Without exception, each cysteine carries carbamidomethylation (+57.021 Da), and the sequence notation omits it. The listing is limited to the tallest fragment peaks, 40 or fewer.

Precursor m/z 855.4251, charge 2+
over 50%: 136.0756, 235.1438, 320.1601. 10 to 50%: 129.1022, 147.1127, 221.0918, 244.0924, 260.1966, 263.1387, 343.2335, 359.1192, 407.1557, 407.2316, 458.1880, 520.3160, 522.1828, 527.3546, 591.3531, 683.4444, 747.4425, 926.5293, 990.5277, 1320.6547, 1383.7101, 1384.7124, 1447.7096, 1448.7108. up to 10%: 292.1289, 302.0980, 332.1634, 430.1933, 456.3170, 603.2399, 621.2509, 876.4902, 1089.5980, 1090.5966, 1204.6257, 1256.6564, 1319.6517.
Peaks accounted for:
  129.1022 y1-H2O
  136.0756 imm Y
  147.1127 y1
  221.0918 int. YG
  235.1438 a2
  244.0924 int. NE
  260.1966 y2
  263.1387 b2
  292.1289 int. YGA
  302.0980 int. ADD
  320.1601 b3
  332.1634 int. AIM(ox)
  343.2335 y3-CH4SO
  359.1192 int. GADD
  407.1557 int. YGAD
  407.2316 y3
  456.3170 y4-CH4SO
  458.1880 int. DVNE
  520.3160 y4
  527.3546 y5-CH4SO
  591.3531 y5
  603.2399 b6-H2O
  621.2509 b6
  683.4444 y7-CH4SO
  747.4425 y7
  876.4902 y8
  926.5293 y9-CH4SO
  990.5277 y9
  1089.5980 y10
  1090.5966 y10 13C
  1204.6257 y11
  1319.6517 y12
  1320.6547 y12 13C
  1383.7101 y14-CH4SO
  1384.7124 y14-CH4SO 13C
  1447.7096 y14
  1448.7108 y14 13C
Rank 1: VYGADDVNEGVAIM(ox)IK
Match probability: 99%
Elemental formula: C74H120N18O26S
Theoretical neutral mass: 1708.8342 Da
Explained intensity: 97%
Backbone bonds with an ion: 13 of 15
Organism: Acetivibrio thermocellus

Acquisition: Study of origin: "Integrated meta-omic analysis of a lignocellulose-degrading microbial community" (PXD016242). The proteins were cleaved with trypsin. Acquisition: HCD on Q Exactive.